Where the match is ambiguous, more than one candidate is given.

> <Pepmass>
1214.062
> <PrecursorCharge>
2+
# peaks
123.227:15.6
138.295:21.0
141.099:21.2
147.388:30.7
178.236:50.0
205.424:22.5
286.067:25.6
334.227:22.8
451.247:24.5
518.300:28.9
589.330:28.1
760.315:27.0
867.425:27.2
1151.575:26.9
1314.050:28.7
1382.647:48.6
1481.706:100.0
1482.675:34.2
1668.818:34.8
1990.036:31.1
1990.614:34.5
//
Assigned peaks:
1481.71 → y14
1382.65 → y13
518.30 → y5
589.33 → y6
867.43 → y8
760.32 → b7
Proposed peptides:
* QSDEQTASVVTDADIYDAQVSGK: fairly high, 90%
Modifications: none | Elemental formula: C100H159N27O43 | Share of listed intensity explained: 38% | Backbone bonds with an ion: 6 of 22 | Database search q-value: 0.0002 | Protein match: Bifunctional lysine-specific demethylase and histidyl-hydroxylase (LOC113505739, A0A7E5WU31) | Protein positions: 93-115 | Neutral mass: 2426.109 Da

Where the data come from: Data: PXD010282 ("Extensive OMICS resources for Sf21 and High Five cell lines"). Organisms in this study: Spodoptera frugiperda and Trichoplusia ni. Recorded for this sample: strain: High Five; material: cells; extract: tryptic peptides, high pH reversed-phase prefractionated; method: MaxQuant Andromeda peak list, HCD FTMS. Protease for the digest: trypsin. Processing: isotope clusters collapsed and converted to charge 1; other peaks left as measured.